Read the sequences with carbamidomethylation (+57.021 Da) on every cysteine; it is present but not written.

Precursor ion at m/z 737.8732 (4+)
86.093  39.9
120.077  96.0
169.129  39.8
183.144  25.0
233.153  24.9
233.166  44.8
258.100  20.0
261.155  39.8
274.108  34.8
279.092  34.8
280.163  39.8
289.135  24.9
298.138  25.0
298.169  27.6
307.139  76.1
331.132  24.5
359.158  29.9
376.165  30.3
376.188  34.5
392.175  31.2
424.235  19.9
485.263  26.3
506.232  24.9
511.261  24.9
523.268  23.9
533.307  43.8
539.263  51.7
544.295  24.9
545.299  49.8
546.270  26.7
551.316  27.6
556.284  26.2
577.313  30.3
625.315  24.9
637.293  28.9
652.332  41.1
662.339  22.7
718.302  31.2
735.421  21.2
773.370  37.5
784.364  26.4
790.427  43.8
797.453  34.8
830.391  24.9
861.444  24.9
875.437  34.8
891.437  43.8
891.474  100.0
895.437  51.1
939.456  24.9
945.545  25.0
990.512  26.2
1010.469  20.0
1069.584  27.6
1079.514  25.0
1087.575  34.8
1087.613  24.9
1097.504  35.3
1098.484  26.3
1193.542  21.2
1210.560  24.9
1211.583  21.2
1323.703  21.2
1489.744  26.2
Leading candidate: FLDYLSDLCVSNHIAIPVTQELICK [highly likely, 90%]
Bonds covered: 9 of 24; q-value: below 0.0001; Protein's organism: Homo sapiens; Measured neutral mass: 2947.464 Da
Marked peaks:
- 891.474: y7
- 307.139: y2
- 233.166: a2
- 533.307: y4
- 790.427: y6
- 652.332: b5
- 261.155: b2
- 1087.575: y9
- 376.188: b3
- 1069.584: y9-H2O
- 990.512: y8
- 544.295: y9++
- 830.391: b14-H2O++

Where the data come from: Biological source: Homo sapiens. The proteins were cleaved with trypsin. Note that the instrument was TripleTOF 5600.